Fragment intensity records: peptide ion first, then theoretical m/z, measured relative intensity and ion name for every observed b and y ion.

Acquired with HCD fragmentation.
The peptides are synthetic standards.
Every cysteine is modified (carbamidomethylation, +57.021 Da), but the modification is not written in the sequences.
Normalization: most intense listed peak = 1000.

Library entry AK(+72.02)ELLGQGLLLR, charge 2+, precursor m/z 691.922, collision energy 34
175.119 <186> "y1", 272.160 <566> "b2", 288.203 <75> "y2", 401.203 <538> "b3", 401.287 <62> "y3", 514.287 <138> "b4", 514.371 <26> "y4", 571.393 <155> "y5",
627.371 <17> "b5", 699.451 <112> "y6", 756.473 <1000> "y7", 869.557 <680> "y8", 982.641 <511> "y9", 1111.683 <825> "y10"

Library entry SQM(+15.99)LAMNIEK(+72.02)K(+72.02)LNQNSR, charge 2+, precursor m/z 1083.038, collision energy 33
175.119 <317> "y1", 216.098 <457> "b2", 262.151 <103> "y2", 363.133 <653> "b3", 376.194 <298> "y3", 476.217 <244> "b4", 504.252 <187> "y4", 547.254 <318> "b5",
618.295 <659> "y5", 678.295 <78> "b6", 731.379 <525> "y6", 792.338 <59> "b7", 905.422 <117> "b8", 931.496 <650> "y7", 1131.612 <717> "y8", 1260.654 <1000> "y9",
1373.738 <462> "y10", 1487.781 <787> "y11", 1618.822 <672> "y12", 1689.859 <499> "y13", 1802.943 <210> "y14"

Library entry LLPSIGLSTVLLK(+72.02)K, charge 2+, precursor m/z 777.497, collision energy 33
147.113 <330> "y1", 227.175 <208> "b2", 347.229 <350> "y2", 460.313 <127> "y3", 573.397 <186> "y4", 664.413 <604> "y12 2+", 672.465 <140> "y5", 773.513 <132> "y6",
860.545 <564> "y7", 973.629 <248> "y8", 1030.651 <1000> "y9", 1143.735 <334> "y10", 1230.767 <261> "y11", 1327.820 <349> "y12"

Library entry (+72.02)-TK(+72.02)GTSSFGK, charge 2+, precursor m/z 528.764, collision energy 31
147.113 <133> "y1", 174.076 <96> "b1", 204.134 <251> "y2", 351.203 <164> "y3", 374.192 <46> "b2", 431.214 <26> "b3", 438.235 <102> "y4", 442.230 <189> "y8 2+",
525.267 <134> "y5", 532.261 <35> "b4", 626.314 <130> "y6", 683.336 <1000> "y7", 706.325 <5> "b6", 883.452 <167> "y8"

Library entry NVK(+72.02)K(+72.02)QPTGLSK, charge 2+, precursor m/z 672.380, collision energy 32
147.113 <599> "y1", 214.119 <130> "b2", 234.145 <249> "y2", 347.229 <84> "y3", 404.250 <126> "y4", 414.235 <339> "b3", 420.235 <24> "b6 2+", 505.298 <40> "y5",
565.824 <261> "y9 2+", 599.327 <36> "b10 2+", 602.351 <1000> "y6", 615.359 <50> "y10 2+", 730.409 <332> "y7", 742.409 <19> "b5", 930.525 <262> "y8", 940.510 <75> "b7",
1130.642 <368> "y9"

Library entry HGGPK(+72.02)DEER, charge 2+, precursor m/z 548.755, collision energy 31
175.119 <271> "y1", 195.088 <848> "b2", 252.109 <113> "b3", 275.143 <10> "b5 2+", 304.162 <287> "y2", 332.656 <1> "b6 2+", 349.162 <2> "b4", 397.177 <5> "b7 2+",
423.204 <134> "y6 2+", 433.204 <230> "y3", 451.714 <31> "y7 2+", 480.225 <60> "y8 2+", 664.305 <129> "b6", 748.347 <25> "y5", 793.348 <86> "b7", 845.400 <179> "y6",
902.421 <581> "y7", 922.390 <53> "b8", 959.443 <1000> "y8"

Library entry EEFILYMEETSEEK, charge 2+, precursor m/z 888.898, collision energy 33
147.113 <118> "y1", 259.092 <1000> "b2", 276.155 <74> "y2", 405.198 <41> "y3", 406.161 <662> "b3", 492.230 <175> "y4", 519.245 <98> "b4", 593.278 <269> "y5",
722.320 <186> "y6", 851.363 <267> "y7", 982.403 <497> "y8", 1145.467 <817> "y9", 1258.551 <559> "y10", 1371.635 <136> "y11", 1518.703 <49> "y12"

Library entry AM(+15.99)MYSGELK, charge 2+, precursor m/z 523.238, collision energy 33
147.113 <193> "y1", 219.080 <518> "b2", 260.197 <284> "y2", 350.120 <80> "b3", 389.239 <31> "y3", 446.261 <118> "y4", 487.720 <38> "y8 2+", 533.293 <413> "y5",
696.356 <539> "y6", 827.397 <1000> "y7", 974.432 <14> "y8"

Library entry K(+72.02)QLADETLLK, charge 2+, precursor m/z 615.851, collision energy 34
147.113 <260> "y1", 260.197 <218> "y2", 329.182 <776> "b2", 373.281 <111> "y3", 442.266 <209> "b3", 474.329 <127> "y4", 513.303 <32> "b4", 603.371 <174> "y5",
628.330 <31> "b5", 718.398 <198> "y6", 757.373 <16> "b6", 789.435 <510> "y7", 858.420 <66> "b7", 902.519 <1000> "y8", 1030.578 <172> "y9"

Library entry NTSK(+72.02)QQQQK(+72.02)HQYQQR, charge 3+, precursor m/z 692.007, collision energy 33
175.119 <203> "y1", 216.098 <542> "b2", 303.178 <156> "y2", 316.156 <36> "b5 2+", 430.212 <213> "y6 2+", 431.236 <223> "y3", 503.246 <40> "b4", 530.270 <187> "y7 2+",
594.299 <553> "y4", 658.329 <123> "y9 2+", 722.358 <869> "y5", 786.387 <428> "y11 2+", 859.417 <747> "y6", 886.445 <514> "y12 2+", 929.961 <1000> "y13 2+", 1059.533 <302> "y7",
1187.592 <198> "y8", 1315.650 <172> "y9", 1443.709 <125> "y10", 1571.767 <49> "y11"

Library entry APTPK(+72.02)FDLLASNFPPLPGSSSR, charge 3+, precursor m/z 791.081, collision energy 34
169.097 <52> "b2", 175.119 <245> "y1", 415.208 <41> "b7 2+", 449.243 <629> "y9 2+", 471.750 <68> "b8 2+", 528.292 <65> "b9 2+", 563.811 <45> "b10 2+", 590.289 <461> "y6",
703.373 <49> "y7", 800.426 <458> "y8", 829.409 <112> "b7", 897.479 <1000> "y9", 942.493 <285> "b8", 1055.577 <177> "b9", 1327.689 <45> "b12"